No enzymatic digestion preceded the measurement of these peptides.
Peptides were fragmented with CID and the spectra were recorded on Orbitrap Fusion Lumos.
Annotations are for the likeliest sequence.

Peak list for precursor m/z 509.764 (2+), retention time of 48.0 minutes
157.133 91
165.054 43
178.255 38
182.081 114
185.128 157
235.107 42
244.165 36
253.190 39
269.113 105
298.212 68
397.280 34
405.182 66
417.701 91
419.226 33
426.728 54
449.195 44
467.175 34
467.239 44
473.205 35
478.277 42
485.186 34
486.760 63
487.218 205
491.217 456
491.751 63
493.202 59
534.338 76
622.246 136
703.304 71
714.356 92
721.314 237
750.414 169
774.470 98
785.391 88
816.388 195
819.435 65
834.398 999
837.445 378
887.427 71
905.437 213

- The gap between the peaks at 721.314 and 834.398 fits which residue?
  The step is 113.084; leucine or isoleucine (L/I) has residue mass 113.084 and matches it.

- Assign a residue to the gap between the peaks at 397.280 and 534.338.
  For a gap of 137.058, the match is histidine (H), with residue mass 137.059.

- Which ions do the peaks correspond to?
  834.398 = y7, 837.445 = b8, 721.314 = y6, 905.437 = y8, 816.388 = y7-18, 750.414 = b7, 185.128 = b2, 622.246 = y5, 182.081 = y1, 269.113 = y2, 417.701 = y7(2+), 157.133 = a2, 534.338 = b5, 703.304 = y6-18, 887.427 = y8-18, 298.212 = b3, 819.435 = b8-18, 485.186 = y4, 397.280 = b4, 467.175 = y4-18, 419.226 = b8(2+)

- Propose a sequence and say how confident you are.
  IALVHTDSY
Estimated confidence: 0.99